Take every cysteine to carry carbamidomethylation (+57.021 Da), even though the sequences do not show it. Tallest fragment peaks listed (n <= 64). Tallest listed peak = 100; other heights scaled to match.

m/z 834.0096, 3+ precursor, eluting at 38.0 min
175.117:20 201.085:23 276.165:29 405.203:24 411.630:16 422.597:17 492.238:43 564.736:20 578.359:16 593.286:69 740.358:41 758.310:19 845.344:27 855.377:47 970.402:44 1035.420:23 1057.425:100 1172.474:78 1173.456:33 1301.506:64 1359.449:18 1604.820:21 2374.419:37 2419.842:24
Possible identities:
  LGLEDDDSPDAAEDSDDFTSETR	confident
PTMs: none | Elemental formula: C100H150N26O49 | Precursor error: +1.0 ppm | Matched intensity: 74% | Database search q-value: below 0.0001 | Neutral mass: 2499.007 Da | Residues the ladder does not order: L1-D7, P9-D10, D14-S15
Ions assigned:
175.117 → y(1)
276.165 → y(2)
405.203 → y(3)
492.238 → y(4)
593.286 → y(5)
740.358 → y(6)
855.377 → y(7)
970.402 → y(8)
1172.474 → y(10)
1301.506 → y(11)
758.310 → b(7)
845.344 → b(8)
1057.425 → b(10)
201.085 → int. AE

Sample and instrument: This one is from Caenorhabditis elegans. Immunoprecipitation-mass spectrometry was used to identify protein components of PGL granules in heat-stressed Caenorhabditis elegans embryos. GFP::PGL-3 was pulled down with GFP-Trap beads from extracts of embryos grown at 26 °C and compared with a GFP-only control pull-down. The sample: material: embryos; treatment: heat stress (26 °C); extract: GFP-Trap immunoprecipitation. Proteolytic enzyme: trypsin. MS/MS on Orbitrap Exploris 480, fragmentation by HCD.